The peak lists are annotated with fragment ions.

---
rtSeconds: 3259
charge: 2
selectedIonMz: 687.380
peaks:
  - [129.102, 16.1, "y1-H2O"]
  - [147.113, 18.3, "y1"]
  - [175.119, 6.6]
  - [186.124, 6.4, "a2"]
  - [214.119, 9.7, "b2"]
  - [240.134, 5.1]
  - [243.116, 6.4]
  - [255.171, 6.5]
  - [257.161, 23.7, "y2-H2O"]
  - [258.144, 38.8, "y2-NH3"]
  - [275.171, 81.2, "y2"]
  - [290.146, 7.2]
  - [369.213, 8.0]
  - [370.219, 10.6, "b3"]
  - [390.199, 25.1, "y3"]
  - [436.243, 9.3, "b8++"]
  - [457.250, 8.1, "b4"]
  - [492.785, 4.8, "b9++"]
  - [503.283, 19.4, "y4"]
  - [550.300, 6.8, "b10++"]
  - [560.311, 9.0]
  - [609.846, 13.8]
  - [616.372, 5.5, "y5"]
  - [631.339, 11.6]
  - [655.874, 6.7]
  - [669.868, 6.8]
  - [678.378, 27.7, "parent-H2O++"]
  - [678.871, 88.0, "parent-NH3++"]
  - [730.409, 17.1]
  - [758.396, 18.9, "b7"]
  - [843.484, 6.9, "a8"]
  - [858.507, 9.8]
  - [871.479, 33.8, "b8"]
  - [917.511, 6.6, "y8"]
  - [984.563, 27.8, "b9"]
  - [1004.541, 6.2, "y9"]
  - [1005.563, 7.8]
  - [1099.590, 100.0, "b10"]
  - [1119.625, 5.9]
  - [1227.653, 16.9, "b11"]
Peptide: NVRSPGFILDQK, very high
Modifications: none
Theoretical neutral mass: 1372.7463 Da
Explained intensity: 83%
Precursor neutral mass: 1372.745 Da
Residues whose order the peaks leave open: N1-V2, P5-F7

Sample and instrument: Conditions of this sample: run type: standard. Peptide fragmentation: HCD. Source: synthetic peptides.